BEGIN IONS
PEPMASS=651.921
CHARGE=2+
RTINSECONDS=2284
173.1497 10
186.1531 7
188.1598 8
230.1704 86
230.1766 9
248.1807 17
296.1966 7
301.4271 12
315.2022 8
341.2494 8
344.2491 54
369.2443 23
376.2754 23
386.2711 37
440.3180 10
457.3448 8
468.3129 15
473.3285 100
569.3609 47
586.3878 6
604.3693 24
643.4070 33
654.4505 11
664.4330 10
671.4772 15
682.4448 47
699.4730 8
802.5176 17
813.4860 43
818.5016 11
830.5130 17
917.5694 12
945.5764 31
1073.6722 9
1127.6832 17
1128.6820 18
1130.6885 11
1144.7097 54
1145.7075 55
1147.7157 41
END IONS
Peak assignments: 376.2754 y1 +K[TMT6plex] | 473.3285 y2 +P | 604.3693 y3 +M | 818.5016 y5 +TI | 917.5694 y6 +V | 386.2711 b1 +[TMT6plex]-R | 586.3878 b3 +VT | 699.4730 b4 +I | 830.5130 b5 +M | 468.3129 b2-17 | 569.3609 b3-17 | 682.4448 b4-17 | 813.4860 b5-17 | 457.3448 a2 | 671.4772 a4 | 802.5176 a5 | 643.4070 precursor-17^2 | 230.1704 intact tag
Putative peptide: [TMT6plex]-RVTIMPK[TMT6plex]
Est. probability: 99%
Could also be: n/a
Chemical formula: C53[13C]8H109N13[15N]2O13S
Monoisotopic mass: 1301.8259 Da
Bond coverage: 6 of 6
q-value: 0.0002
Neutral mass: 1301.827 Da

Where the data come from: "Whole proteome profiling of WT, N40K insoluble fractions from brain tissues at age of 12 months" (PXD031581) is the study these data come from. Sample: Mus musculus. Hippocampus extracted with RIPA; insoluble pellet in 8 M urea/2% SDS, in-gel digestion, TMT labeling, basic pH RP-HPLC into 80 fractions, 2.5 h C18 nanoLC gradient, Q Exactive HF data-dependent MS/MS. Experimental condition: run type: fraction series; material: hippocampus; time: 12 months of age; extract: RIPA-insoluble fraction (8 M urea, 2% SDS); tmt mix: wild type and N40K transgenic; fraction: 28. Digestion: trypsin. Spectra were acquired by HCD fragmentation; the instrument was Q Exactive HF.